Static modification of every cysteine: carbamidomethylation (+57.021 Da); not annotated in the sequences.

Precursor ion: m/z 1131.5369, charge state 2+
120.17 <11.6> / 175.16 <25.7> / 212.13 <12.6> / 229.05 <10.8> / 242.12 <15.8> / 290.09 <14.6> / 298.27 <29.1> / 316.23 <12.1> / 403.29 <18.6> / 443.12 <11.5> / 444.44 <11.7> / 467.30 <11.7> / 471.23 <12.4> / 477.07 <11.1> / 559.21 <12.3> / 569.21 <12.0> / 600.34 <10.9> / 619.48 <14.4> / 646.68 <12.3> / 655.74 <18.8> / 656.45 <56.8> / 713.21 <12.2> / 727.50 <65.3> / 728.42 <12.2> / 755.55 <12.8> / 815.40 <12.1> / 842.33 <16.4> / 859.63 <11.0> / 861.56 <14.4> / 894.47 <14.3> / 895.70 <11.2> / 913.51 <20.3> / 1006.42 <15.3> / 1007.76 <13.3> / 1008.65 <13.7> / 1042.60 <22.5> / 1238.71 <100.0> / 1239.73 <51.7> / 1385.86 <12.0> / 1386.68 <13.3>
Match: DSIQNDGFFPVEADAPGVIDR
Certainty: almost certain, 99%
Alternative assignments: none found
Molecular formula: C99H148N26O35; Calculated monoisotopic mass: 2261.0600 Da; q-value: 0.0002; Neutral mass: 2261.059 Da
Annotation: immonium F (120.17), y1 or a2 (175.16), y2 (290.09), b3-H2O (298.27), b3 (316.23), y3 (403.29), b4 (444.44), y6 (656.45), b7-NH3 (713.21), y7 (727.50), y7 isotope (728.42), y9 (913.51), b9-H2O (1006.42), y10 (1042.60), y12 (1238.71), y12 isotope (1239.73), y13 (1385.86)

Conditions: Sampled organism(s): Buchnera aphidicola str. APS (Acyrthosiphon pisum). Tests a procedure to isolate flagellum basal body complexes from the membrane of the aphid endosymbiont Buchnera aphidicola. Samples were taken at five successive purification steps (lysate, pH 10, first spin, third spin, final pellet) and analysed by proteomics to follow the enrichment of flagellum-related proteins. Sample details: strain: APS (symbiont of Acyrthosiphon pisum); material: Buchnera cells isolated from pea aphids; host: Acyrthosiphon pisum line LSR1, 4th instar. The sample was digested using trypsin. Instrument | Orbitrap Fusion. MS2 resolution: low (0.5 m/z tolerance).